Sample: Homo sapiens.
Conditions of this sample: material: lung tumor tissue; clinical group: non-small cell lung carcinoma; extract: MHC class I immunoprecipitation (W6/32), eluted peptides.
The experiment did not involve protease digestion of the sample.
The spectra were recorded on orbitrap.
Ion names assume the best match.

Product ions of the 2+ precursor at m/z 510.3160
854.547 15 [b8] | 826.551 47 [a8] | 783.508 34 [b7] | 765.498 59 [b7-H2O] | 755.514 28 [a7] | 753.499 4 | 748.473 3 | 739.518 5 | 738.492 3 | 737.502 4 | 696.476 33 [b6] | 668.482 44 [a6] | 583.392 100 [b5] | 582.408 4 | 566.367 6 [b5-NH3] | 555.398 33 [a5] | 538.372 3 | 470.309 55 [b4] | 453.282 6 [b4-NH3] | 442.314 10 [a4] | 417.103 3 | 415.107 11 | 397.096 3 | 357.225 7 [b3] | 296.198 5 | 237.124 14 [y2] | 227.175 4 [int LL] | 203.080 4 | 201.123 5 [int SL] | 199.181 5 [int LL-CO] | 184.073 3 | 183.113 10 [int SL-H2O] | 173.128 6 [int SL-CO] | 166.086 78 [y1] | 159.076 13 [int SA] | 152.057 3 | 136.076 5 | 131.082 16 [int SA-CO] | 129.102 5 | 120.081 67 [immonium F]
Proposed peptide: RSLLLLSAF [99%]
Precursor error: -0.1 ppm
Cleavages seen: 6 of 8